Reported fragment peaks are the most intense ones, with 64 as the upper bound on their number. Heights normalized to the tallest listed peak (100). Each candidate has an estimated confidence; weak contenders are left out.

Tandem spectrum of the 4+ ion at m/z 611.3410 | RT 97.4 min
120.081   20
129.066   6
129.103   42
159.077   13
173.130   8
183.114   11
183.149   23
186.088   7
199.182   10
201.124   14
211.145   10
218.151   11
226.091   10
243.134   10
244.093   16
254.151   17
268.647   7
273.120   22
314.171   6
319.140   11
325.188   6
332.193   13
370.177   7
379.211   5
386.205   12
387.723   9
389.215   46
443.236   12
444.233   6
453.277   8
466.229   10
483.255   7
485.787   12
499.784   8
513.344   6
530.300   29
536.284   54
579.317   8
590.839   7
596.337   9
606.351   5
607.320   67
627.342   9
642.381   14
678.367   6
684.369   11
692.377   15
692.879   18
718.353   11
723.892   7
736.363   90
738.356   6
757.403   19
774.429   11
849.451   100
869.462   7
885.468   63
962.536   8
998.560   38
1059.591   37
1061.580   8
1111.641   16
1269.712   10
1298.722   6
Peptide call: LKGTLEDQIISANPLLEAFGNAK
Match probability: 50%
Lower-ranked matches: IKGTLEDQIISANPLLEAFGNAK 50%
The sequence fits with Ile and with Leu.
Measured neutral mass: 2441.335 Da
Peaks accounted for (first sequence):
| m/z | ion |
|---|---|
| 120.081 | Imm-F |
| 129.103 | y1-18 |
| 159.077 | internal-GT |
| 183.149 | internal-PL-28 |
| 186.088 | internal-AN |
| 201.124 | y2-17 |
| 211.145 | internal-PL |
| 218.151 | y2 |
| 243.134 | internal-LE |
| 244.093 | internal-DQ |
| 268.647 | y5(2+) |
| 273.120 | internal-SAN |
| 314.171 | internal-LEA |
| 319.140 | internal-FGN |
| 325.188 | internal-NPL |
| 332.193 | y3 |
| 379.211 | b7(2+) |
| 386.205 | internal-ISAN |
| 389.215 | y4 |
| 443.236 | b8(2+) |
| 499.784 | b9(2+) |
| 513.344 | b5 |
| 530.300 | y10(2+) |
| 536.284 | y5 |
| 590.839 | b11-18(2+) |
| 607.320 | y6 |
| 642.381 | b6 |
| 692.377 | b13(2+) |
| 692.879 | b13(2+) isotope |
| 718.353 | y7-18 |
| 736.363 | y7 |
| 757.403 | b7 |
| 849.451 | y8 |
| 885.468 | b8 |
| 962.536 | y9 |
| 998.560 | b9 |
| 1059.591 | y10 |
| 1111.641 | b10 |
| 1269.712 | b12 |

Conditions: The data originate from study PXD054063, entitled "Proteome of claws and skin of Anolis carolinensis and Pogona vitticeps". Organisms in this study: Anolis carolinensis and Pogona vitticeps. Experimental condition: material: back skin. Proteolytic enzyme: trypsin. Tandem mass spectra were obtained on Orbitrap Exploris 480 by means of HCD fragmentation.